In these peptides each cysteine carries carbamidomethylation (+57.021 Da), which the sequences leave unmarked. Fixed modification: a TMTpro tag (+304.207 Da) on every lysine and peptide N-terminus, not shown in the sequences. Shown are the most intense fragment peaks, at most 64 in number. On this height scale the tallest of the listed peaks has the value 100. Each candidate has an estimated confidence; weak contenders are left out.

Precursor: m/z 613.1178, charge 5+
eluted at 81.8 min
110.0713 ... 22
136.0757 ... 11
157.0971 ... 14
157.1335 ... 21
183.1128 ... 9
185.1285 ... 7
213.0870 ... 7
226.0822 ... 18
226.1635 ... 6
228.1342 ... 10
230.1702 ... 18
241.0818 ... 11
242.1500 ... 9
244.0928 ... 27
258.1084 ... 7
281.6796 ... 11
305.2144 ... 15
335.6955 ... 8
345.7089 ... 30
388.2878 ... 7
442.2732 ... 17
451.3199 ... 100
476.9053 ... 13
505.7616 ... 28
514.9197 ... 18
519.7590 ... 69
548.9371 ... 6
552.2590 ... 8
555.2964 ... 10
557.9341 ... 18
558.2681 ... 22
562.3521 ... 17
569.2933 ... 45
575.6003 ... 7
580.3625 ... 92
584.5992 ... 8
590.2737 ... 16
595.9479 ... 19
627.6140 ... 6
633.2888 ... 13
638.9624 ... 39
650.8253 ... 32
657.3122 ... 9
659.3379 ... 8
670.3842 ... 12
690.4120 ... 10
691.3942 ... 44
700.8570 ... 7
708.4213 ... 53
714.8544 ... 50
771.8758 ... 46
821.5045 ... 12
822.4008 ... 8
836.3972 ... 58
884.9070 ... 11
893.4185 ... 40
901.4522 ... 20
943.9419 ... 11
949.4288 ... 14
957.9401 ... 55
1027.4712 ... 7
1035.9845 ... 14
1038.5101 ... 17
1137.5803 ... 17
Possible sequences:
1. HIDCAHVYQNENEVGVAIQEK (99%)
Chemical formula: C120[13C]14H211N33[15N]4O42S; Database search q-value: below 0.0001; Source protein: Aldo-keto reductase family 1 member B1 (AKR1B1, P15121); Position in protein: 42-62; Observed mass: 3060.553 Da
Peak labels: y1 (451.3199); y2 (580.3625); b6^2 (519.7590); b11^2 (836.3972); b13^2 (957.9401); y3 (708.4213); b9^2 (714.8544); b10^2 (771.8758); b7^2 (569.2933); y3-17 (691.3942); b12^2 (893.4185); b13^3 (638.9624); b8^2 (650.8253); y3-18^2 (345.7089); int(NE) (244.0928); b11^3 iso1 (558.2681); imm H (110.0713); int(AI-28) (157.1335); b5 (901.4522); b12^3 (595.9479); b10^3 (514.9197); int(NE-18) (226.0822); b11^3 (557.9341); b1 (442.2732); b7 (1137.5803); b6 (1038.5101); y2-18 (562.3521); intact tag (305.2144); b15^2 (1035.9845); b13-17^2 (949.4288); int(VG) (157.0971); b9^3 (476.9053); b3 (670.3842); y4 (821.5045); imm Y (136.0757); y2-18^2 (281.6796); b12-17^2 (884.9070); int(GVA) (228.1342); y3-18 (690.4120); int(IQ) (242.1500); b3^2 (335.6955); int(QE) (258.1084); int(AI) (185.1285); b15-17^2 (1027.4712); y1^2 (226.1635)

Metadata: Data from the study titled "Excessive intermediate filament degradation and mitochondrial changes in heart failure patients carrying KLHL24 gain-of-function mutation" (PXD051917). Origin (species): Homo sapiens. The study asks how a gain-of-function mutation in the ubiquitin ligase adaptor KLHL24 causes heart failure. It compares patient-derived induced pluripotent stem cell cardiomyocytes carrying the mutation with gene-repaired isogenic controls by TMT proteomics, and patient left ventricle tissue with control tissue by label-free proteomics. Digestion: trypsin. Instrument: Orbitrap Exploris 480 (fragmentation by HCD).